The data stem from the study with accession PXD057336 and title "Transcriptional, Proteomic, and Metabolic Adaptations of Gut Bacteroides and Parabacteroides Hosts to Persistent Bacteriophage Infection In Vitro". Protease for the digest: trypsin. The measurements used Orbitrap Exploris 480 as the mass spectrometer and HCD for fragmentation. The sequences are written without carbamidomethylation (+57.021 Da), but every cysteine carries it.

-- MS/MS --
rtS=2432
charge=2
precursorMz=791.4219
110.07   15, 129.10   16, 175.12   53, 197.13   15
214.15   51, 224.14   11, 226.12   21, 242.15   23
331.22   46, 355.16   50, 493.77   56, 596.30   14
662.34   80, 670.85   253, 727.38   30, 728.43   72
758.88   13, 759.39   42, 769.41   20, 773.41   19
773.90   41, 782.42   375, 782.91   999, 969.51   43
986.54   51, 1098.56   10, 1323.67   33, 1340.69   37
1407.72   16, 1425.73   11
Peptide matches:
#1 QLPQEPVQTTERR	fairly confident
Mods: none | Formula: C66H112N22O23 | Error: +1.4 ppm | Cleavages seen: 4 of 12 | Protein: Insulinase family protein (DWX27_10750, A0AAQ0LMH3) | Taxon: Bacteroides intestinalis | Precursor neutral mass: 1580.829 Da | Residues the ladder does not order: Q1-L2, P3-E5, P6-E11
Fragment assignments:
- 175.12: y1 +R
- 331.22: y2 +R
- 986.54: y8
- 493.77: y8^2
- 1340.69: y11 +PQE
- 670.85: y11^2
- 242.15: b2 +QL
- 596.30: b5 +PQE
- 1407.72: b12
- 969.51: y8-NH3
- 1098.56: y9-NH3
- 1323.67: y11-NH3
- 662.34: y11-NH3^2
- 224.14: b2-H2O
- 214.15: a2
- 782.42: precursor-H2O^2
- 782.91: precursor-NH3^2
- 197.13: int PV
- 226.12: int PQ
- 355.16: int PQE